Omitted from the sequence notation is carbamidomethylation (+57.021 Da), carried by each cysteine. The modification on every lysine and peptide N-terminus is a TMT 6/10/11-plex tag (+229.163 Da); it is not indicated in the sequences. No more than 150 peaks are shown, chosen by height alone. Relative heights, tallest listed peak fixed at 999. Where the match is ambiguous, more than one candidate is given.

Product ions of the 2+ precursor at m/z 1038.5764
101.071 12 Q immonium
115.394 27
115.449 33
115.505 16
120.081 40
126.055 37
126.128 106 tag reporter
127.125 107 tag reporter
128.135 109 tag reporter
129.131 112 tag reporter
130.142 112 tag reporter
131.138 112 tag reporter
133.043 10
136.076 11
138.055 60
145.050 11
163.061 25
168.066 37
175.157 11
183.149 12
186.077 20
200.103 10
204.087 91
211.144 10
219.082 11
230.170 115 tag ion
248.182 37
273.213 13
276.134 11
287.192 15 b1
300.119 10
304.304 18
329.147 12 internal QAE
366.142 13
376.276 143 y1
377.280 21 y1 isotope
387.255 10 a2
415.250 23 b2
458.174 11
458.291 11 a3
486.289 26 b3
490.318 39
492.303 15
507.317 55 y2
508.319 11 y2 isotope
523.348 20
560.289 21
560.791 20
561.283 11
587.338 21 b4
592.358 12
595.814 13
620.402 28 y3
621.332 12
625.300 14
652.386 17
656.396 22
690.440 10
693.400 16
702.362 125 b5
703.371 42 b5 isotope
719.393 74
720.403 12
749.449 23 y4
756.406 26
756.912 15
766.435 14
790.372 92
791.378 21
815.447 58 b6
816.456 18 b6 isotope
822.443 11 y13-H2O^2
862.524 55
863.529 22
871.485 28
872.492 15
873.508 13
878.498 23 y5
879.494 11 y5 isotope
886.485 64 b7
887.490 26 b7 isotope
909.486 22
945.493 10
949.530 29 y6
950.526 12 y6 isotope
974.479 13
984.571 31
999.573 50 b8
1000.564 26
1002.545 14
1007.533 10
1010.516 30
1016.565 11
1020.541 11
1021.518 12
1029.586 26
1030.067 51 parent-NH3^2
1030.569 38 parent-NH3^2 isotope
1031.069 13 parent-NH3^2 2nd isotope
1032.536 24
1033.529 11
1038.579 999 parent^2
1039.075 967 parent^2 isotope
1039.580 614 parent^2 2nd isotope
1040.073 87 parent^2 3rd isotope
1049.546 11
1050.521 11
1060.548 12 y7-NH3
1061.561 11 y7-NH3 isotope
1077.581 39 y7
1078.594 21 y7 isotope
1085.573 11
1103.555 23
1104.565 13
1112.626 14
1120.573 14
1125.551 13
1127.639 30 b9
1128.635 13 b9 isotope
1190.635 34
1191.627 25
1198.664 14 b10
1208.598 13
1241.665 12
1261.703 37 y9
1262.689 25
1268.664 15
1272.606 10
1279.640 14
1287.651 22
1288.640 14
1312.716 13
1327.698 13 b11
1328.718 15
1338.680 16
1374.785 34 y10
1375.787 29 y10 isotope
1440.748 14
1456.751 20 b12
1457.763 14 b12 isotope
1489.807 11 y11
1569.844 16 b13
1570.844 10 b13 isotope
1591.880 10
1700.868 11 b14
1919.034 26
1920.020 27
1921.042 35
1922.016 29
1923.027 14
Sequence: GQATDIAIQAEEIMK
P(correct): 99%
Next best: none
Modified residues: only the fixed ones; Molecular formula: C84[13C]8H156N20[15N]2O29S; Backbone bonds with an ion: 14 of 14; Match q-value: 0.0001; Taxon: Rattus norvegicus; Observed mass: 2075.138 Da

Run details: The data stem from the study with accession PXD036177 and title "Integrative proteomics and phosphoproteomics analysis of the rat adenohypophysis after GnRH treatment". Species: Rattus norvegicus. Sample conditions: material: adenohypophysis; multiplexed conditions: negative control and GnRH (gonadorelin) treated. Proteins were cut into peptides with trypsin. Acquisition: HCD on Q Exactive HF.